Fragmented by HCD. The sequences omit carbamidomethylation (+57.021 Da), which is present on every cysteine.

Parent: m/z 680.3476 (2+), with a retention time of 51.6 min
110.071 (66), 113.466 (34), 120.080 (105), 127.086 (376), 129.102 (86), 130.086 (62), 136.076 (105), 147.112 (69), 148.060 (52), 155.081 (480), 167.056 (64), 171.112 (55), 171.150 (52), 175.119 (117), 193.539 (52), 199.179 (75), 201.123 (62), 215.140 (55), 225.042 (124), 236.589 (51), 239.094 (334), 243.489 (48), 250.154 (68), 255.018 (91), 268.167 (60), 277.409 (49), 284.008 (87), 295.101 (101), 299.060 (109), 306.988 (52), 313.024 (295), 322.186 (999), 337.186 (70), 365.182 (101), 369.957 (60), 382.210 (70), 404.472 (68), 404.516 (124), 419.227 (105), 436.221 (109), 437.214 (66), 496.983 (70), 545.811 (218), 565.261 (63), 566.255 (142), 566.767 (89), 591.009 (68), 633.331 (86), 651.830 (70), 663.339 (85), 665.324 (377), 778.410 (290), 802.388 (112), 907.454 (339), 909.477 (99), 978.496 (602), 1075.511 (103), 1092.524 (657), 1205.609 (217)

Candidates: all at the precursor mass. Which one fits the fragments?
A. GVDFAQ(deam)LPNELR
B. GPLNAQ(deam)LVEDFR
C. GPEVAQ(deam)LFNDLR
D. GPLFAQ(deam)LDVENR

Choice B (GPLNAQ(deam)LVEDFR).

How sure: 99%
Assigned peaks: 175.12 = y1+ | 322.19 = y2+ | 437.21 = y3+ | 566.26 = y4+ | 665.32 = y5+ | 778.41 = y6+ | 907.45 = y7+ | 978.50 = y8+ | 1092.52 = y9+ | 1205.61 = y10+ | 651.83 = y11++ | 155.08 = b2+ | 268.17 = b3+ | 382.21 = b4+ | 1075.51 = y9-NH3+ | 250.15 = b3-H2O+ | 365.18 = b4-NH3+ | 436.22 = b5-NH3+ | 565.26 = b6-NH3+ | 127.09 = a2+ | 120.08 = imm(F)